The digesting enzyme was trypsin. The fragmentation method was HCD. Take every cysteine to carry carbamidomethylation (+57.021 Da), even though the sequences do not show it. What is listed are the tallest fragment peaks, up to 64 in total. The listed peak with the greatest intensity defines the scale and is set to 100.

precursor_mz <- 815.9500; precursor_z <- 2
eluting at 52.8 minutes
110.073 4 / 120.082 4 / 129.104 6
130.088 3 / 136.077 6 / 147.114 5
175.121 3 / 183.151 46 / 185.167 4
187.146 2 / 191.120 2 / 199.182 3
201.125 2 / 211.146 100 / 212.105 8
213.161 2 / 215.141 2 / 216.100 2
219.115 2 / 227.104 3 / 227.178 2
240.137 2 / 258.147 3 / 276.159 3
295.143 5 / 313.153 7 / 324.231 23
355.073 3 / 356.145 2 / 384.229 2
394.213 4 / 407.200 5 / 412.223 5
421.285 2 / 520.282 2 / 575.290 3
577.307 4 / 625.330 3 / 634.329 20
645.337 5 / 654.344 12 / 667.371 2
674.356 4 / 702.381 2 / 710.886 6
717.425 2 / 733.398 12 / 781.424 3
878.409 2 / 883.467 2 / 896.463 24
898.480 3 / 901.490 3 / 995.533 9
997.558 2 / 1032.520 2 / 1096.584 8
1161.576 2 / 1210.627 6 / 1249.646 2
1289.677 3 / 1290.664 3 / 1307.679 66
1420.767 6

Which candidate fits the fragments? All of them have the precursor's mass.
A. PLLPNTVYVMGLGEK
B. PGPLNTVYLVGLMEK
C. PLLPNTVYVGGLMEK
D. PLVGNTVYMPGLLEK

Choose C, PLLPNTVYVGGLMEK.

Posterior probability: 90%
What each peak is: {"y1-H2O": 129.104, "y1-NH3": 130.088, "Y immonium": 136.077, "y1": 147.114, "a2": 183.151, "int LL-CO": 199.182, "int TV": 201.125, "b2": 211.146, "int PN": 212.105, "int NT": 216.100, "int LL": 227.178, "y2-H2O": 258.147, "y2": 276.159, "int PNT-H2O": 295.143, "int PNT": 313.153, "b3": 324.231, "y3": 407.200, "int PNTV": 412.223, "b4": 421.285, "y4": 520.282, "int PNTVY": 575.290, "y5": 577.307, "y6": 634.329, "y12-H2O++": 645.337, "y12++": 654.344, "int PNTVYV": 674.356, "y13++": 710.886, "y7": 733.398, "y8": 896.463, "y9": 995.533, "y10": 1096.584, "y11": 1210.627, "y12-H2O": 1289.677, "y12-NH3": 1290.664, "y12": 1307.679, "y13": 1420.767}